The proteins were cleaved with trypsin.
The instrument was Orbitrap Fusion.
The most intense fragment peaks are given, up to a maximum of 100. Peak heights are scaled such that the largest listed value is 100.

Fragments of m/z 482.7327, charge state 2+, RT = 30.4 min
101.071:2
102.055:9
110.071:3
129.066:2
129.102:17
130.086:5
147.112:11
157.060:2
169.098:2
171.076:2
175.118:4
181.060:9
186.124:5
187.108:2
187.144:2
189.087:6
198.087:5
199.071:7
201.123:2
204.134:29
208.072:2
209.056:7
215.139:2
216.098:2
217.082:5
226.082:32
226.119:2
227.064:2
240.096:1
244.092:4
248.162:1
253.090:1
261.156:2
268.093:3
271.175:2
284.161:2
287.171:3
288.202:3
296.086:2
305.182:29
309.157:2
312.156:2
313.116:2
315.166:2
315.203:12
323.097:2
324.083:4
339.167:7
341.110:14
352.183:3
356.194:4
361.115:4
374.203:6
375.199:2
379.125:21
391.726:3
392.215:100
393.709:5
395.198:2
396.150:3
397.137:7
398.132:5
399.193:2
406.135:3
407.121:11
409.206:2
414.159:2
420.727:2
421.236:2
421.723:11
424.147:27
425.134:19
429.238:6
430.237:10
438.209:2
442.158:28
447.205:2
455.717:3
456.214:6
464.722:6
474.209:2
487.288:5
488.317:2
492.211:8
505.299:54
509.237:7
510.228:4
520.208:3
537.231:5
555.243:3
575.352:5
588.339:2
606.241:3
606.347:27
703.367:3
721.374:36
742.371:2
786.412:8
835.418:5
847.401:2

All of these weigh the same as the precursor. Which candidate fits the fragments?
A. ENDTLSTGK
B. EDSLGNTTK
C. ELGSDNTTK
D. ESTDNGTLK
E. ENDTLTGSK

A.

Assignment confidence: 0.99
Fragment assignments: 102.055 is a1 | 129.102 is y1-H2O | 130.086 is y1-NH3 | 147.112 is y1 | 171.076 is internal-ST-H2O | 186.124 is y2-H2O | 187.108 is y2-NH3 | 187.144 is internal-TL-CO | 189.087 is internal-ST | 199.071 is internal-DT-H2O | 201.123 is internal-LS | 204.134 is y2 | 215.139 is internal-TL | 216.098 is a2 | 217.082 is internal-DT | 226.082 is b2-H2O | 227.064 is b2-NH3 | 244.092 is b2 | 287.171 is y3-H2O | 305.182 is y3 | 341.110 is b3-H2O | 352.183 is y7-H2O²⁺ | 374.203 is y4-H2O | 392.215 is y4 | 409.206 is y8-H2O²⁺ | 442.158 is b4-H2O | 487.288 is y5-H2O | 505.299 is y5 | 555.243 is b5-H2O | 588.339 is y6-H2O | 606.347 is y6 | 703.367 is y7-H2O | 721.374 is y7 | 835.418 is y8